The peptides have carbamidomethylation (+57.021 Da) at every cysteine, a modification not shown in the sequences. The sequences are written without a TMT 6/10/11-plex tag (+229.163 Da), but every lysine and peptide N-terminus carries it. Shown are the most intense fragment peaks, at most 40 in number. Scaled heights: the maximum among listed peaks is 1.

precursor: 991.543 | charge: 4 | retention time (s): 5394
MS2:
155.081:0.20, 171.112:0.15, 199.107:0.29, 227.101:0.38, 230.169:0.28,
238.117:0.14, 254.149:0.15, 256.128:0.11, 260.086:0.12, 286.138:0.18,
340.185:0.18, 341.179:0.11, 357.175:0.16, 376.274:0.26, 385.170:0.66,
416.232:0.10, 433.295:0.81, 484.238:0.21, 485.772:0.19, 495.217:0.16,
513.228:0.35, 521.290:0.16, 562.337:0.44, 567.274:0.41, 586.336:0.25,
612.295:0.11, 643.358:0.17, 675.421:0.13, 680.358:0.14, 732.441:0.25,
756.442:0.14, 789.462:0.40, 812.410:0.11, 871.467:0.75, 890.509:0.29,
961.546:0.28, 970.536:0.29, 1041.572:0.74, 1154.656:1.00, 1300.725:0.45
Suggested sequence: GEGIGLDVALPTGEVTLPGVSGDVSLPEIATGGLEGK (prob. 0.90)
Molecular formula: C169[13C]8H294N40[15N]2O59
Explained intensity: 89%
Bond coverage: 17 of 36
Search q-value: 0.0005
Protein match: AHNAK nucleoprotein (Ahnak, E9Q616)
Location: 452-488
Species: Mus musculus
Measured neutral mass: 3962.143 Da
Residues the ladder does not order: G1-E2, G3-I4, P11-L26, P27-I29
Ions assigned: {"y1 +K": 376.274, "y2 +G": 433.295, "y3 +E": 562.337, "y4 +L": 675.421, "y5 +G": 732.441, "y6 +G": 789.462, "y7 +T": 890.509, "y8 +A": 961.546, "y11 +PEI": 1300.725, "b2 +GE": 416.232, "b4 +GI": 586.336, "b5 +G": 643.358, "b6 +L": 756.442, "b7 +D": 871.467, "b8 +V": 970.536, "b9 +A": 1041.572, "b10 +L": 1154.656, "int PG": 155.081, "int GI": 171.112, "int PT": 199.107, "int PE": 227.101, "int PTG-H2O": 238.117, "int PGV": 254.149, "int PTG": 256.128, "int SGD": 260.086, "int GLD": 286.138, "int LPE": 340.185, "int PGVS": 341.179, "int EGIG": 357.175, "int PTGE": 385.170, "int PTGEV": 484.238, "int PGVSGD": 513.228, "intact tag": 230.169}

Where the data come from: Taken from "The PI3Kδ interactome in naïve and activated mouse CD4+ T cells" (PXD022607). Material from Mus musculus was analysed. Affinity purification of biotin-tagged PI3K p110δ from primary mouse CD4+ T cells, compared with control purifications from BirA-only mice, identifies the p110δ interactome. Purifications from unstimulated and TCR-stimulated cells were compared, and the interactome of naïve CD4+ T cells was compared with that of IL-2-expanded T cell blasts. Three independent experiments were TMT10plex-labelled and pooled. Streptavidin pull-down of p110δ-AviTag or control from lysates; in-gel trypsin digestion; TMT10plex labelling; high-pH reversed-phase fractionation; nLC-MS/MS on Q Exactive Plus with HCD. Experimental condition: material: CD4+ T cell blasts; extract: streptavidin affinity purification; mixed: p110δ-AviTag vs control pull-down, unstimulated vs TCR-stimulated. Digestion enzyme: trypsin. The spectra come from Q Exactive Plus, and fragmentation was by HCD.